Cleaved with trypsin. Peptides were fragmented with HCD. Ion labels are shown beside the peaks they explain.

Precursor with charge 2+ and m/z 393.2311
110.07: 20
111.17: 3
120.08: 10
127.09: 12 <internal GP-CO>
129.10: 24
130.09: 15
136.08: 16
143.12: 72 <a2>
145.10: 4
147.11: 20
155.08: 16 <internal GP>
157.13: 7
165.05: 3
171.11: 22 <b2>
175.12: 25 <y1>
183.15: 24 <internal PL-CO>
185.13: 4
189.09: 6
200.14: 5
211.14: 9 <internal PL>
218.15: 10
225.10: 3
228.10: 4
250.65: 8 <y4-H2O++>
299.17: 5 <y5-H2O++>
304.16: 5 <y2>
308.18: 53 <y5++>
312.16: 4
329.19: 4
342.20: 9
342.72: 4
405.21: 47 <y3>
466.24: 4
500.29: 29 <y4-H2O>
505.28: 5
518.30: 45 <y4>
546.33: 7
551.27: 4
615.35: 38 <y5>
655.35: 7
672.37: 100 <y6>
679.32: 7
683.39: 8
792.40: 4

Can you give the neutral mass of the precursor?
784.448 Da, i.e. (m/z − 1.00728) × 2.

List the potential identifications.
IGPLTER, probability 0.99

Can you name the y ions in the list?
y1, y2, y3, y4, y5 and y6.